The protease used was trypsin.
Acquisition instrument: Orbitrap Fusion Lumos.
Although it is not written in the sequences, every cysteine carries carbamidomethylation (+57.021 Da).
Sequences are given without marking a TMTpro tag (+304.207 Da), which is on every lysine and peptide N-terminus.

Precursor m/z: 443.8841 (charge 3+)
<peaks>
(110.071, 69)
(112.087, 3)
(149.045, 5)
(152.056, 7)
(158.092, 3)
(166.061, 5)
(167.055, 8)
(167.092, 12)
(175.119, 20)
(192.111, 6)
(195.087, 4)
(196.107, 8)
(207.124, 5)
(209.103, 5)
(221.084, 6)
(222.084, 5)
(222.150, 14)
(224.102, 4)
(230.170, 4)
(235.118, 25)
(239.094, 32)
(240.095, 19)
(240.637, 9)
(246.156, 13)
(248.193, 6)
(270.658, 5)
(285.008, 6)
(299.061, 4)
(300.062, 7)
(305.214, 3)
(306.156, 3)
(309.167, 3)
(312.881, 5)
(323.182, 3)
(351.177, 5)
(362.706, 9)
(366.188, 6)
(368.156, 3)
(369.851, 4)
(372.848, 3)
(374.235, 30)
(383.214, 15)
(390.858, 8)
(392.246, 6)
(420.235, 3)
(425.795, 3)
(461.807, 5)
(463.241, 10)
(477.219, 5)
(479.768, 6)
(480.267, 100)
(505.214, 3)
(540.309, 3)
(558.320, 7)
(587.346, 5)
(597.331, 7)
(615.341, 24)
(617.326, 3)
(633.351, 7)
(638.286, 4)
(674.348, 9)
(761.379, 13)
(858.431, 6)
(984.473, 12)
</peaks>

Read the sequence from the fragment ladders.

The precursor has m/z 443.8841 and charge 3+, which gives a neutral mass of 1328.630 Da.

y-ion ladder, read starting at the C-terminus, from H2O plus a proton (19.018):
y1 175.119: +156.101 = R
y2 246.156: +71.037 = A
y3 383.214: +137.058 = H
y4 480.267: +97.053 = P
y5 617.326: +137.059 = H
y6 674.348: +57.022 = G
y7 761.379: +87.031 = S
y8 858.431: +97.052 = P
Difference between MH+ and the last y ion: 471.21 = S(+79.97) with the terminal +304.21

The peptide in the match is S(ph)PSGHPHAR, at 1328.631 Da by calculation.

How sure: confident, 98%
Assigned peaks:
  480.27 y4
  110.07 imm H
  235.12 HP internal
  615.34 b4-H3PO4
  175.12 y1
  383.21 y3
  761.38 y7
  246.16 y2
  167.09 GH-CO internal
  463.24 y4-NH3
  240.64 y4^2
  674.35 y6
  558.32 b3-H3PO4
  366.19 y3-NH3
  192.11 y3^2
  858.43 y8
  209.10 HA internal
  207.12 HP-CO internal
  195.09 GH internal
  638.29 b3-H2O
  112.09 imm R-NH3
  617.33 y5
  309.17 y5^2
  158.09 y1-NH3
  305.21 intact tag
  306.16 PHA internal